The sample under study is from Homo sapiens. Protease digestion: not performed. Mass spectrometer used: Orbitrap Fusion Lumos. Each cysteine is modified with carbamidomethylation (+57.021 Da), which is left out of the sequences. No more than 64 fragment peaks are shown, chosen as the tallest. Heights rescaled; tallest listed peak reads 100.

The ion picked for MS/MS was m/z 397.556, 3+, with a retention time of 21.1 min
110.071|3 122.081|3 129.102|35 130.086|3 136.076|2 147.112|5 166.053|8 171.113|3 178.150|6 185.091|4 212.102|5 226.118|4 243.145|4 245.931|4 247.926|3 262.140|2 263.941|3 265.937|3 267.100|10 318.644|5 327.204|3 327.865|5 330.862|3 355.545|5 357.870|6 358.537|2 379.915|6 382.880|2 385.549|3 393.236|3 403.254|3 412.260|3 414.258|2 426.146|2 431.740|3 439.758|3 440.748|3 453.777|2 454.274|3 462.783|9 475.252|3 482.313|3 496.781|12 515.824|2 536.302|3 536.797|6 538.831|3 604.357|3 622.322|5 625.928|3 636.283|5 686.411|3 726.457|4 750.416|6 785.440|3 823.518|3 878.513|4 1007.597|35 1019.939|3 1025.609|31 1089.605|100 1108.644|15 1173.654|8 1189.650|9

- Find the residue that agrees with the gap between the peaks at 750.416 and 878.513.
  Gap: 128.097 | Match: lysine (K) | Residue mass: 128.095

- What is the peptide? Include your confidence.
  - TPNKKNKITM(ox) | 99%

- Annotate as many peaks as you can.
  166.053: y1
171.113: a2
212.102: internal PN
243.145: internal NK
267.100: y2
439.758: y7^2
453.777: b8-H2O^2
454.274: b8-NH3^2
462.783: b8^2
496.781: y8^2
536.302: y9-H2O^2
536.797: y9-NH3^2
622.322: y5
750.416: y6
878.513: y7
1007.597: b9-H2O
1025.609: b9
1089.605: y9

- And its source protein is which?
  116 kDa U5 small nuclear ribonucleoprotein component (EFTUD2, Q15029), residues 678 to 687.

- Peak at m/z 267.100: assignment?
  m/z 267.100 is assigned as y2, that is, the last 2 residues (TM), charge 1+.

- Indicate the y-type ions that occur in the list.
  y1, y2, y5, y6, y7, y8 and y9.

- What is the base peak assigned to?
  For m/z 1089.605, the assignment is y9: the last 9 residues (PNKKNKITM), charge 1+.